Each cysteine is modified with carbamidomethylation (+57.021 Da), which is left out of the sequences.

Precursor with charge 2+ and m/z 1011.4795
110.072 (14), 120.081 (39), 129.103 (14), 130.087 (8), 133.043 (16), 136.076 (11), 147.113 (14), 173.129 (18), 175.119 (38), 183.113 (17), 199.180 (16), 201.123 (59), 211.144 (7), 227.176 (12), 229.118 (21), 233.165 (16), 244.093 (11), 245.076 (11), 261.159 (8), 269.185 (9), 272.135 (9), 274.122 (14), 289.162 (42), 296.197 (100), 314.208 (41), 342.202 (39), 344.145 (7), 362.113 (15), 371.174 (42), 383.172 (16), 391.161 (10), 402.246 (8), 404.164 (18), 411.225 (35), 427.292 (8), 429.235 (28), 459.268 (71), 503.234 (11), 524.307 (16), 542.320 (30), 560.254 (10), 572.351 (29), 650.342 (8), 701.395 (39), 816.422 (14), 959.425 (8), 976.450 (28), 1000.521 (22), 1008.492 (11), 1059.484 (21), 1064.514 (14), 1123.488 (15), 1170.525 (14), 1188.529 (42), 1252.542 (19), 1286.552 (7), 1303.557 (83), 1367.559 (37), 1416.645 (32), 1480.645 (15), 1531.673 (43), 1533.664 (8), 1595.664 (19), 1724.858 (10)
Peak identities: 175.119 [y1], 289.162 [y2], 402.246 [y3], 459.268 [y4], 572.351 [y5], 701.395 [y6], 816.422 [y7], 976.450 [y8], 1123.488 [y9], 1367.559 [y11], 1480.645 [y12], 1595.664 [y13], 201.123 [b2], 314.208 [b3], 427.292 [b4], 542.320 [b5], 272.135 [y2-NH3], 959.425 [y8-NH3], 1059.484 [y9-CH4SO], 1416.645 [y12-CH4SO], 1531.673 [y13-CH4SO], 183.113 [b2-H2O], 296.197 [b3-H2O], 524.307 [b5-H2O], 1188.529 [b10-H2O], 1303.557 [b11-H2O], 173.129 [a2], 199.180 [internal LL-CO], 227.176 [internal LL], 229.118 [internal LD], 245.076 [internal DE], 342.202 [internal LLD], 344.145 [internal DID], 429.235 [internal SLLD], 133.043 [imm C(cam)]
Putative peptide: LSLLDIDEM(ox)CDEIGINR, 99%
Modifications: oxidation on M9
Molecular formula: C83H140N22O32S2
Calculated monoisotopic mass: 2020.9445 Da
Error: -0.0 ppm
Explained intensity: 70%
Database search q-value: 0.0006
Neutral mass: 2020.944 Da

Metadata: The study covers Spodoptera frugiperda and Trichoplusia ni. Sample details: strain: Sf21; material: cells; extract: tryptic peptides, high pH reversed-phase prefractionated; method: MaxQuant Andromeda peak list, HCD FTMS. The protease used was trypsin. Multiply charged fragments may be listed at their singly charged m/z, since the data were charge-deconvoluted.